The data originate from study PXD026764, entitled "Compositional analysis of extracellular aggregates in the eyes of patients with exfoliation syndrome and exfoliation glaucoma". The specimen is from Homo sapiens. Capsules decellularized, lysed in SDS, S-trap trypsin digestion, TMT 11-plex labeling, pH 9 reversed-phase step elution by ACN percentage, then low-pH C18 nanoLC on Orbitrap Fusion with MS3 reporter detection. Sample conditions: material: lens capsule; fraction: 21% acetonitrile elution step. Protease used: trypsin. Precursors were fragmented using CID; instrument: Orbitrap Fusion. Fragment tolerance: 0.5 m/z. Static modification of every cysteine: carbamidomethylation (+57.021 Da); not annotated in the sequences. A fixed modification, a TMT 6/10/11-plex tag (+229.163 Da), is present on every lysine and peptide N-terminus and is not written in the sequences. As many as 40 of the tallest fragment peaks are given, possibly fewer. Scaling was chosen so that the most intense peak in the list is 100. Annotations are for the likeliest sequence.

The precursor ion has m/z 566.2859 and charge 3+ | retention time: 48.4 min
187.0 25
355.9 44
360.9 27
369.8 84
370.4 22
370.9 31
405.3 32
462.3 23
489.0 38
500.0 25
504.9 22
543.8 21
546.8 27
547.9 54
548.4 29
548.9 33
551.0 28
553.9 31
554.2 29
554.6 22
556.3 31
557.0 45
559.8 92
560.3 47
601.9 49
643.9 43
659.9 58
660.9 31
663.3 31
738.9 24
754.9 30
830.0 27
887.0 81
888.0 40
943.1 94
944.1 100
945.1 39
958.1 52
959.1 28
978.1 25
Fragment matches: 500.0: y4; 659.9: y5 +C; 830.0: y7 +GL; 887.0: y8 +G; 958.1: y9 +A; 547.9: y10^2 +H; 601.9: b3 +AWD; 738.9: b4 +H; 369.8: b4^2; 405.3: b5^2 +A; 462.3: b7^2 +GG; 663.3: b10^2 +LCE; 560.3: parent-18^3; 660.9: y5+i; 888.0: y8+i; 959.1: y9+i
Suggested sequence: AWDHAGGLCEVPR [almost certain, 98%]
Calculated monoisotopic mass: 1695.8354 Da
Explained intensity: 43%
Backbone bonds with an ion: 8 of 12
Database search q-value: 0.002